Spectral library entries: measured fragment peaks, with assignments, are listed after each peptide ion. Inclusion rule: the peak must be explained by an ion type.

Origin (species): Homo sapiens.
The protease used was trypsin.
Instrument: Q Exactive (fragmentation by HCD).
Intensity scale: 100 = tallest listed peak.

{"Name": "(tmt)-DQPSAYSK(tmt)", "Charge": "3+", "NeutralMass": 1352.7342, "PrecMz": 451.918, "Mz": [136.076,230.170,345.197,376.276,445.261,445.298,456.229,463.308,473.255,570.308,608.362,626.370,629.344,639.329,657.341,697.409,700.383,710.366,728.378], "intensity": [65,55,45,56,24,4,14,82,100,7,3,29,9,23,23,15,15,4,17], "ion": ["imm. Y","cleaved tag","b1","y1","a2","y2-18","b2-17","y2","b2","b3","y3-18","y3","a4","b4-18","b4","y4","a5","b5-18","b5"]}
Assignment confidence: very high, 99%

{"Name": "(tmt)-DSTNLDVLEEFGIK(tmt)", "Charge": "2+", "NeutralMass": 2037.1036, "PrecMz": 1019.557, "Mz": [120.081,230.170,345.198,376.275,404.235,432.229,489.359,505.281,533.275,546.380,619.325,647.322,693.453,732.408,760.402,822.491,875.431,951.533,974.497,1011.049,1064.618,1087.583,1163.686,1216.624,1278.718,1391.796,1492.737,1532.727,1549.755,1550.766], "intensity": [12,100,34,99,17,17,23,6,11,35,5,26,24,14,15,18,100,17,32,22,16,18,18,12,5,5,5,5,5,5], "ion": ["imm. F","cleaved tag","b1","y1","a2","b2","y2","a3","b3","y3","a4","b4","y4","a5","b5","y5","b6","y6","b7","prec-17^2+","y7","b8","y8","b9","y9","y10","b11","b12-17","b12","b12 13C"]}
Assignment confidence: very high, 99%

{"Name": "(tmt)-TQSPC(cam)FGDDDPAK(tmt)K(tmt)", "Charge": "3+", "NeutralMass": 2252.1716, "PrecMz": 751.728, "Mz": [120.081,133.043,230.170,258.090,303.223,331.218,367.270,376.276,431.281,441.266,451.315,459.276,508.828,518.314,526.354,528.297,546.308,566.342,577.206,652.367,745.728,803.395,804.572,854.444,901.623,922.462,950.454,1016.652,1122.505,1131.677,1237.528,1303.731,1334.545,1335.541,1352.562,1450.786], "intensity": [2,2,29,3,5,10,1,10,3,1,100,12,10,6,1,3,16,5,1,1,3,5,1,8,11,2,1,1,4,1,7,1,1,2,20,1], "ion": ["imm. F","imm. C(cam)","cleaved tag","internal PC(cam)","a1","b1","y2^2+","y1","a2","b2-18","y4^2+","b2","y5^2+","a3","internal PAK(tmt)","b3-18","b3","y6^2+","internal PC(cam)FGD","y8^2+","prec-18^3+","b5","y3","y11^2+","y4","a6","b6","y5","b8","y6","b9","y8","b10-18","b10-17","b10","y9"]}
Assignment confidence: very high, 99%

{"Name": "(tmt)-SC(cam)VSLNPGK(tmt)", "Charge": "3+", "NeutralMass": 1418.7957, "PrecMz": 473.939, "Mz": [228.134,230.170,265.678,289.207,317.202,376.276,433.297,449.238,477.233,530.350,548.307,576.301,627.367,635.337,644.392,645.323,663.333,748.419,758.407,776.416,890.458], "intensity": [3,59,40,5,13,45,80,14,68,100,27,35,2,12,6,42,66,10,3,14,8], "ion": ["internal LN","cleaved tag","y3^2+","a1","b1","y1","y2","a2","b2","y3","a3","b3","y4-17","a4","y4","b4-18","b4","a5","b5-18","b5","b6"]}
Assignment confidence: very high, 99%

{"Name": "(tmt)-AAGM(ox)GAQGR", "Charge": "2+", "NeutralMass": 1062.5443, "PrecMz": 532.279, "Mz": [158.093,175.119,215.114,230.170,232.140,273.212,301.207,344.249,360.198,372.244,429.266,431.235,488.257,500.280,569.325,628.317,640.361,699.353,768.420,825.443], "intensity": [7,11,2,17,1,6,8,1,1,4,5,1,9,100,10,5,8,8,4,1], "ion": ["y1-17","y1","y2-17","cleaved tag","y2","a1","b1","a2","y3","b2","b3","y4","y5","prec-64^2+","b5-64","y7-64","b6-64","y8-64","b7-64","b8-64"]}
Assignment confidence: very high, 99%

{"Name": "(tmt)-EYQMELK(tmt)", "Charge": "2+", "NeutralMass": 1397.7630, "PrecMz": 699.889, "Mz": [136.076,230.170,292.129,331.217,359.213,376.275,489.359,494.280,522.275,600.393,618.403,622.337,650.335,749.443,753.380,781.374,859.483,877.500,882.424,910.418,995.504,1023.499,1040.560], "intensity": [5,100,3,23,36,35,28,7,16,4,13,4,36,15,3,11,3,12,10,34,3,11,15], "ion": ["imm. Y","cleaved tag","internal YQ","a1","b1","y1","y2","a2","b2","y3-18","y3","a3","b3","y4","a4","b4","y5-18","y5","a5","b5","a6","b6","y6"]}
Assignment confidence: very high, 99%